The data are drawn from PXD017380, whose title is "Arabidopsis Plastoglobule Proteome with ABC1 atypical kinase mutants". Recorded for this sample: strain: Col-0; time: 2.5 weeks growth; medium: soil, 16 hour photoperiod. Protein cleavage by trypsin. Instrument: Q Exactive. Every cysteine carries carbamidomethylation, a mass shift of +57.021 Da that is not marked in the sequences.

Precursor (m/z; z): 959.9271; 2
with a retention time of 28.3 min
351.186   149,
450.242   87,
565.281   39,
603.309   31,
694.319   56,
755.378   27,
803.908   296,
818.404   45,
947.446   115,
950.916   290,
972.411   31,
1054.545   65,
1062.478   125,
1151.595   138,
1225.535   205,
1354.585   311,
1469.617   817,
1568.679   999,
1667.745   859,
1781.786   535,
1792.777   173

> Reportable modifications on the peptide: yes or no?
No, none to report.

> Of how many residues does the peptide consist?
A total of 16 residues.

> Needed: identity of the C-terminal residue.
Arginine, symbol R.

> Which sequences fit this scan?
1. HNVVDEYDEQSEVAER (secure, 99%)

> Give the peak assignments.
603.309 (y5); 818.404 (y7); 947.446 (y8); 1062.478 (y9); 1225.535 (y10); 1354.585 (y11); 1469.617 (y12); 1568.679 (y13); 1667.745 (y14); 1781.786 (y15); 450.242 (b4); 565.281 (b5); 694.319 (b6); 972.411 (b8); 950.916 (precursor-18(2+))

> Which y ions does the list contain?
y5, y7, y8, y9, y10, y11, y12, y13, y14 and y15.

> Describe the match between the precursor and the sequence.
The error is +2.9 ppm, given a calculated m/z of 959.9243.

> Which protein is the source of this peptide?
Thioredoxin-like 4, chloroplastic (At1g07700, Q9C5C5), residues 148 to 163 (shared; other genes: 2).

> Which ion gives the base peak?
The peak at m/z 1568.679 belongs to y13, i.e. the last 13 residues (VDEYDEQSEVAER), charge 1+.